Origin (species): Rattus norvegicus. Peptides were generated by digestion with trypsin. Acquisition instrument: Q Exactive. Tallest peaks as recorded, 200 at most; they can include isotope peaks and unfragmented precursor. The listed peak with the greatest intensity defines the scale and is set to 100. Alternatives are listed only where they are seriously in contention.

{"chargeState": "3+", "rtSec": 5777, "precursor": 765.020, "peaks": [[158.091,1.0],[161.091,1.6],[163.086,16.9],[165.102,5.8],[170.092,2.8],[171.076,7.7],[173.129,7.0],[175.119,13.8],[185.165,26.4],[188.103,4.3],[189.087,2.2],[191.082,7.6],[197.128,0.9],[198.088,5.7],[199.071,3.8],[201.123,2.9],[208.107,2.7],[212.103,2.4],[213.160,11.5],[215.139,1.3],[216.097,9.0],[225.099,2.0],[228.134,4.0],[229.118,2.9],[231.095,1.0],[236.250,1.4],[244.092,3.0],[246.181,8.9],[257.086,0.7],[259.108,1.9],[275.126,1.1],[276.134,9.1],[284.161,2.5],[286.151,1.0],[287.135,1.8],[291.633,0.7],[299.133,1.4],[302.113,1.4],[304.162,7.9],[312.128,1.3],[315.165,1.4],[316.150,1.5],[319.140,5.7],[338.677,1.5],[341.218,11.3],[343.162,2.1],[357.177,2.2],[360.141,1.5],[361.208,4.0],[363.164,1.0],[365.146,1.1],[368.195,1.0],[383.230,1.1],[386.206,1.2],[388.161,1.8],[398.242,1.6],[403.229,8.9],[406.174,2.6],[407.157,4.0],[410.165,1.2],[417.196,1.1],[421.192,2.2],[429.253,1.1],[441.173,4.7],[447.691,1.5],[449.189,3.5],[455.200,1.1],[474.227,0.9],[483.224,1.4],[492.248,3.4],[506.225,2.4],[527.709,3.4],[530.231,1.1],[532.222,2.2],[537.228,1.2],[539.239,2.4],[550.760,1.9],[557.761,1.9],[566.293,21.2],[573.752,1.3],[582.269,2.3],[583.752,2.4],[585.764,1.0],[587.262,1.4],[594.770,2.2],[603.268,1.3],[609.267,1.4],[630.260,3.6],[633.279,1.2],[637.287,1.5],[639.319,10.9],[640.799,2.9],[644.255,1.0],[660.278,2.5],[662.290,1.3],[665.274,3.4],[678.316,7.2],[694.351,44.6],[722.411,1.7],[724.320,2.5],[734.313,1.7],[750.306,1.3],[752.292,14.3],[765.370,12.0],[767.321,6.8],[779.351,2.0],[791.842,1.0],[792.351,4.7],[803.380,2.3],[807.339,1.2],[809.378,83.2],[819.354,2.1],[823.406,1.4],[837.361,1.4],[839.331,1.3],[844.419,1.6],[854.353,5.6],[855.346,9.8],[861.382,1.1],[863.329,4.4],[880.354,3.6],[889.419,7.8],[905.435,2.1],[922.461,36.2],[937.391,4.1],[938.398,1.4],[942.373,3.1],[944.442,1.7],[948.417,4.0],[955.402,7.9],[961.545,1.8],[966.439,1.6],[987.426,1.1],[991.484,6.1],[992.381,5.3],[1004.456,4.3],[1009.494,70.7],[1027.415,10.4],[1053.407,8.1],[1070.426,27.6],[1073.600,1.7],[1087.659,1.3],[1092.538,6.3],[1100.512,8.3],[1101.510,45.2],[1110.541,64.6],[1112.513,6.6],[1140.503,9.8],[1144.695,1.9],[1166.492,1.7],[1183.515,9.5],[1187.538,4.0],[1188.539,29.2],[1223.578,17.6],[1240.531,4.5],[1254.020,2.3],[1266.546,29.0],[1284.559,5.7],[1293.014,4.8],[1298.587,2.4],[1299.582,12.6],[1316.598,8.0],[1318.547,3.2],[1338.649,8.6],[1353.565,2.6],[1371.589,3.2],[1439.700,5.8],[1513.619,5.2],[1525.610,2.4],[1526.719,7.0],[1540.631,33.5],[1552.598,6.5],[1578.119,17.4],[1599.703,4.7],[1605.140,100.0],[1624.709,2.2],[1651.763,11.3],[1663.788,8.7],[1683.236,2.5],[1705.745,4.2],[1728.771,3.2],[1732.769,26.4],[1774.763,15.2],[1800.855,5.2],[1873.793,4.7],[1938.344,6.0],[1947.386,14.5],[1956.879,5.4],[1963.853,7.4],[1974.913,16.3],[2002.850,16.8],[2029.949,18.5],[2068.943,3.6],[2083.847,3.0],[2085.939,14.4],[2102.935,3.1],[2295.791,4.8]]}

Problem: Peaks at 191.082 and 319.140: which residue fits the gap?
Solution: The two peaks differ by 128.058; this matches glutamine (Q), residue mass 128.059.

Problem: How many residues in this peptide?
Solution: The peptide is 19 residues long.

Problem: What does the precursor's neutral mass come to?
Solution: First m/z − 1.00728, then × 3: 2292.038 Da.

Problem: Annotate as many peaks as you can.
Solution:
158.09 y1-NH3
161.09 internal ST-CO
163.09 a1
171.08 internal ST-H2O
173.13 internal SL-CO
175.12 y1
188.10 internal QS-CO
189.09 internal ST
191.08 b1
197.13 internal IT-H2O
198.09 internal QS-H2O
201.12 internal SL
215.14 internal IT
216.10 internal QS
225.10 internal SH
229.12 internal DI
244.09 internal DQ
275.13 internal HH
286.15 y2-H2O
287.14 y2-NH3
302.11 b2-NH3
304.16 y2
312.13 internal SSH
316.15 internal SLD
319.14 b2
338.68 y5-H2O 2+
357.18 internal LDQ
386.21 y3-NH3
388.16 b3-H2O
403.23 y3
406.17 b3
407.16 internal DQY
417.20 internal STDI
441.17 internal HSTD
449.19 internal SSHH
506.23 internal DQYV
566.29 y4
583.75 b10-NH3 2+
630.26 b5
694.35 y5
767.32 b6
791.84 b14-NH3 2+
792.35 y6-NH3
809.38 y6
854.35 b7
905.44 y7-NH3
922.46 y7
937.39 b8-H2O
938.40 b8-H2O isotope
944.44 y16 2+
955.40 b8
991.48 y8-H2O
1009.49 y8
1053.41 b9-NH3
1070.43 b9
1092.54 y9-H2O
1110.54 y9
1166.49 b10-NH3
1183.52 b10
1266.55 b11-H2O
1284.56 b11
1338.65 y11
1371.59 b12
1439.70 y12
1526.72 y13
1599.70 b14
1663.79 y14
1800.86 y15
1873.79 b16-NH3
1974.91 y17
2085.94 y18-NH3

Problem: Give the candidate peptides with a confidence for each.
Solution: [Carbamyl]-FQSSHHSTDITSLDQYVER, probable

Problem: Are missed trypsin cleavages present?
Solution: No missed sites.

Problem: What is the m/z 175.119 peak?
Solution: The ion y1 accounts for m/z 175.119: the last residue (R), charge 1+.

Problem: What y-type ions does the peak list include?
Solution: y1, y2, y3, y4, y5, y6, y7, y8, y9, y11, y12, y13, y14, y15, y16 and y17.